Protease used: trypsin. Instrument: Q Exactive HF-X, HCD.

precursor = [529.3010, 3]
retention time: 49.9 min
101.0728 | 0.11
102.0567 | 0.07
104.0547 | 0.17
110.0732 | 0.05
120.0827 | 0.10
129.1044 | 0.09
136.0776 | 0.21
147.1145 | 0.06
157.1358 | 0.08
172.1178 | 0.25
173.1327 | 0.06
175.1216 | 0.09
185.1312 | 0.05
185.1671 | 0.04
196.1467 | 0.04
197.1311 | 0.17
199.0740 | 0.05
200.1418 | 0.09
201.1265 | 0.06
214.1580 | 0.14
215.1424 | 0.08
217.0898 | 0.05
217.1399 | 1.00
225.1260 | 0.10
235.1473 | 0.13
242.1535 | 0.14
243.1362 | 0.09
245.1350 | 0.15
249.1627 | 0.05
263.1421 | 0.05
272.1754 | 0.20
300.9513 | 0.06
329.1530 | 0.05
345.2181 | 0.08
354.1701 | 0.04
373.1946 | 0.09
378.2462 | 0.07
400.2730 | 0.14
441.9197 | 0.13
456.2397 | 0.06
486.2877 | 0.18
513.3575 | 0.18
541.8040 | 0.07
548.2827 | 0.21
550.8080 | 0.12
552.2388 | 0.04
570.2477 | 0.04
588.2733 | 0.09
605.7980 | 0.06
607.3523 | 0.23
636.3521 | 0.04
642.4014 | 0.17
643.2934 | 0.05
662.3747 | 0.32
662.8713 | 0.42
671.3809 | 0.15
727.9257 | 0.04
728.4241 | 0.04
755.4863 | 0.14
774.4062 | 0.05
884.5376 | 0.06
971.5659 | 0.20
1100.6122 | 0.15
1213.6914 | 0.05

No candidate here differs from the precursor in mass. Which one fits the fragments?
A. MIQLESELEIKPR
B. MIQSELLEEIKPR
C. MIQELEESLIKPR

The answer is A. Count the b and y ions that match: 18 for A, 12 for B and 12 for C.

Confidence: very strong
What each peak is:
101.0728  immonium Q
102.0567  immonium E
104.0547  immonium M
175.1216  y1+
214.1580  internal-IQ-CO
215.1424  internal-LE-CO
217.1399  a2+
225.1260  internal-LE-H2O
242.1535  internal-IQ
243.1362  internal-LE
245.1350  b2+
272.1754  y2+
373.1946  b3+
378.2462  y6++
400.2730  y3+
486.2877  y8++
513.3575  y4+
541.8040  y9-H2O++
550.8080  y9++
607.3523  y10++
642.4014  y5+
662.3747  y11-H2O++
662.8713  y11-NH3++
671.3809  y11++
727.9257  y12++
728.4241  y12++ isotope
755.4863  y6+
884.5376  y7+
971.5659  y8+
1100.6122  y9+
1213.6914  y10+